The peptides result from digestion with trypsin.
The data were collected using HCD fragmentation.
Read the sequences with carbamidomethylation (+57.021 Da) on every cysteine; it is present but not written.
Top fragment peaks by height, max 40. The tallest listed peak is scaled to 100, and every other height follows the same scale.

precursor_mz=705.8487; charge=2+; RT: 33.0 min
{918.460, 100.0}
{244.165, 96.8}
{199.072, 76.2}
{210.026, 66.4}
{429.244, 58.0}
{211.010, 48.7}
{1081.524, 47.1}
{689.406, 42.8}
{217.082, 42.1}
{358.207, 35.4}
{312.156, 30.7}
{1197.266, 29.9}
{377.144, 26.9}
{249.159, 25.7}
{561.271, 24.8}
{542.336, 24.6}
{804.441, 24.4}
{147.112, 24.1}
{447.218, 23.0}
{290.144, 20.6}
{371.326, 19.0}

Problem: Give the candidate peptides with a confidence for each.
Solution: ESLYNDFIANPK
Confidence in the match: secure, 99%

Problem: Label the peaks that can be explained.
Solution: 147.112 -> y1; 199.072 -> b2-H2O; 217.082 -> b2; 244.165 -> y2; 312.156 -> b3-H2O; 358.207 -> y3; 377.144 -> int. NDF; 429.244 -> y4; 542.336 -> y5; 689.406 -> y6; 918.460 -> y8; 1081.524 -> y9

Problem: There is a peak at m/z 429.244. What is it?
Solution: The identity of the m/z 429.244 peak is y4: the last 4 residues (ANPK), charge 1+.